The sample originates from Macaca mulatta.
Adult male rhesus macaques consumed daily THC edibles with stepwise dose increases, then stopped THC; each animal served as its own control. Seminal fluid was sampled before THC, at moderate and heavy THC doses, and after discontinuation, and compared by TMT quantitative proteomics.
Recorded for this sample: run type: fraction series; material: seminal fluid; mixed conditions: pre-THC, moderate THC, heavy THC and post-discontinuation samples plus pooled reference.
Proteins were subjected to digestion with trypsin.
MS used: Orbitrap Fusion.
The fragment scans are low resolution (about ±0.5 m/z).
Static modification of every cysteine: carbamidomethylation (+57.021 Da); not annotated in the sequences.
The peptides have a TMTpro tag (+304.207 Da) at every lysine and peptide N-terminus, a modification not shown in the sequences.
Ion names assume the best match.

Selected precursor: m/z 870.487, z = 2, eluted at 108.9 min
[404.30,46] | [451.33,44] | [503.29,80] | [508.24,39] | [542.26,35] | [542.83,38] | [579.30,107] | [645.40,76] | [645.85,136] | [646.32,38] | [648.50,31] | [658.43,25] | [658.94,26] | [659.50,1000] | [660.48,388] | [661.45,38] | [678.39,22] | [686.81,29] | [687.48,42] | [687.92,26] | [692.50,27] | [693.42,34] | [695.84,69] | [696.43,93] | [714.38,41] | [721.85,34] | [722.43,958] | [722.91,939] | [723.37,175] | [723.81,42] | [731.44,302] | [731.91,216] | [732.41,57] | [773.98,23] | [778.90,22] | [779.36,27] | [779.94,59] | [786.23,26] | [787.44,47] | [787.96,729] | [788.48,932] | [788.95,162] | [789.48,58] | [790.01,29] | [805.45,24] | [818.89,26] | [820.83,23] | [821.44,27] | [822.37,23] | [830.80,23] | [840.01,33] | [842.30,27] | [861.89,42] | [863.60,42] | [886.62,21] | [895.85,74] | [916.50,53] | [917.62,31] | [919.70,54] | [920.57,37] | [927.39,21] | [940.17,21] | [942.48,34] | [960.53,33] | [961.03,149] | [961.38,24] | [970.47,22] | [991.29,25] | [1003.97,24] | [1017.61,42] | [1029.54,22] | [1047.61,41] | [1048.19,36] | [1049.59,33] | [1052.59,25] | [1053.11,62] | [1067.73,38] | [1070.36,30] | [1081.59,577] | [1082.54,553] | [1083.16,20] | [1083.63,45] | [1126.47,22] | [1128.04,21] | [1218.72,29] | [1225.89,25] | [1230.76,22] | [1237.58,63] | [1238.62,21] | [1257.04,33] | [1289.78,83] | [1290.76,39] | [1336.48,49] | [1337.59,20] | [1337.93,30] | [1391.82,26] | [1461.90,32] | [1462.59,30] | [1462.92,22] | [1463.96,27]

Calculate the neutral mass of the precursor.
1738.959 Da, the result of (m/z minus 1.00728) times 2.

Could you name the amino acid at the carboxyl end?
The residue is phenylalanine (F).

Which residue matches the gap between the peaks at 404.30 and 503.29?
Observed 98.99, residue mass 99.07, matched to valine (V).

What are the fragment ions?
451.33: y4
693.42: y7 +GNA
821.44: y8 +Q
1081.59: y10 +PY
1237.58: y12 +GV
404.30: b1 +V
503.29: b2 +V
659.50: b4 +GV
919.70: b6 +PY
1047.61: b7 +Q
1218.72: b9 +GN
1289.78: b10 +A
1461.90: b12 +TA
660.48: b4 iso1
920.57: b6 iso1
1238.62: y12 iso1
1290.76: b10 iso1

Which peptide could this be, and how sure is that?
VVGVPYQGNATALF
Conf.: 99%

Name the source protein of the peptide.
Serpin family A member 5 (SERPINA5, A0A5F8AF89), residues 357 to 370 (shared; other genes: 2).

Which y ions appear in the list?
y4, y7, y8, y10 and y12.

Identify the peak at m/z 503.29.
m/z 503.29 is labelled b2, which refers to the first 2 residues (VV), charge 1+.